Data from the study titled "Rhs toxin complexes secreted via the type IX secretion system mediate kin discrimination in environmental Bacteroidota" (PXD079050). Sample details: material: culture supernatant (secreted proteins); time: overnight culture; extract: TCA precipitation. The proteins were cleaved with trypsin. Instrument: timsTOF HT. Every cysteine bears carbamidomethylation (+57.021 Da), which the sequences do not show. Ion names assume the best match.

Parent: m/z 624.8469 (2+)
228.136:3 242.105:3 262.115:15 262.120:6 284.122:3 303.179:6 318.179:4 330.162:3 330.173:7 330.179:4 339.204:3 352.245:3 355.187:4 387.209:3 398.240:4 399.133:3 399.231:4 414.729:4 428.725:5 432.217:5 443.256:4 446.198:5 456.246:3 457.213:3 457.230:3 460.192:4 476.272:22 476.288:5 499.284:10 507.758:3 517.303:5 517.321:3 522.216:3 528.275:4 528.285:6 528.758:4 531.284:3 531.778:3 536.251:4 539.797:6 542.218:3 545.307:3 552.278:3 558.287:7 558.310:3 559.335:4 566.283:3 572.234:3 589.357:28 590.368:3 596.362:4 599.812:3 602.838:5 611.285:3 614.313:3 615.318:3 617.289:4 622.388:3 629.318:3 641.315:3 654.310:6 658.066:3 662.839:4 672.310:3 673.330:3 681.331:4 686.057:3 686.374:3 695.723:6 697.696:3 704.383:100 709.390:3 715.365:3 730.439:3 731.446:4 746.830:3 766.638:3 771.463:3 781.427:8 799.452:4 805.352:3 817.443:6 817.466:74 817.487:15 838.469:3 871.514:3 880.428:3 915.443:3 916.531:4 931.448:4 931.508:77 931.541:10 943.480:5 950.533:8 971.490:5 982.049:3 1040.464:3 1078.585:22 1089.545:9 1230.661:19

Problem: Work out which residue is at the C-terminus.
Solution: Lysine [K].

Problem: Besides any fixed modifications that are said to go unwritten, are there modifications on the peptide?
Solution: Yes, the peptide has deamidation on Q9.

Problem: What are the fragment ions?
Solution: 476.27 (y4) | 589.36 (y5) | 704.38 (y6) | 817.47 (y7) | 931.51 (y8) | 1078.59 (y9) | 539.80 (y9^2) | 318.18 (b3) | 432.22 (b4) | 545.31 (b5) | 686.37 (y6-18) | 799.45 (y7-18) | 531.28 (y9-17^2) | 528.29 (b5-17) | 971.49 (b9-18) | 228.14 (int NI) | 262.12 (int FN) | 456.25 (int NIDL)

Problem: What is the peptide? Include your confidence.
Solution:
- GIFNIDLSQ(+0.98)IK 0.95

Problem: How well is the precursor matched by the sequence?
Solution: The theoretical value, m/z 624.8454, yields a relative error of +2.5 ppm.

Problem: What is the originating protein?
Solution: Probable transcriptional regulatory protein D1632_04175 (D1632_04175, A0A3M7LF70), residues 135 to 145; the same sequence is also encoded elsewhere (other genes: 1).

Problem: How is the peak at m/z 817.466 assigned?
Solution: The ion y7 gives the peak at m/z 817.466; it corresponds to the last 7 residues (IDLSQIK), charge 1+.